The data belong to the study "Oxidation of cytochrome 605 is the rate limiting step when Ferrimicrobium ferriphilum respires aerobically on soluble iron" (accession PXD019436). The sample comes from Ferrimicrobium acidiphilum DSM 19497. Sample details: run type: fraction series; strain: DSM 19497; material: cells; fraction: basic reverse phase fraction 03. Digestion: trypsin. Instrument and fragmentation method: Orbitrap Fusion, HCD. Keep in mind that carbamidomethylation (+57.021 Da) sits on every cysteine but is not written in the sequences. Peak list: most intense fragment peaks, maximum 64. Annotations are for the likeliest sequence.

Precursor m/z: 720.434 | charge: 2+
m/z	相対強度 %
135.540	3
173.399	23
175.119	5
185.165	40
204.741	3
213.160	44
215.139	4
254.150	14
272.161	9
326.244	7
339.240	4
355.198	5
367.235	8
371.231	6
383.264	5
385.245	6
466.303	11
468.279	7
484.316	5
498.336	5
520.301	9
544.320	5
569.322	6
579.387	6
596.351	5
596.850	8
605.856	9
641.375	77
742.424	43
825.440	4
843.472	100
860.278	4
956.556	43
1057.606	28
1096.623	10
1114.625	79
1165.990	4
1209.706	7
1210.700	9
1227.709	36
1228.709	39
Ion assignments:
843.47 y8
1114.63 y11
641.38 y6
213.16 b2
956.56 y9
742.42 y7
185.17 a2
1228.71 y12 13C
1227.71 y12
1057.61 y10
254.15 int. IGT-18
466.30 b5-18
1096.62 y11-18
1210.70 y12-18 13C
272.16 int. IGT
520.30 y10-18(2+)
326.24 b3
1209.71 y12-18
385.25 int. IGTL
579.39 b6-18
371.23 int. VIGT
484.32 b5
544.32 y5
175.12 y1
383.26 b4
215.14 int. TL
Best match: LVIGTLTTPGQLAR (99%)
Modified residues: none
Molecular formula: C64H114N18O19
Monoisotopic mass: 1438.8508 Da
Backbone bonds with an ion: 9 of 13
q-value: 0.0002
From protein: Uncharacterized protein (FEAC_28350, A0A0D8FQ51)
Taxon: Ferrimicrobium acidiphilum
Measured neutral mass: 1438.853 Da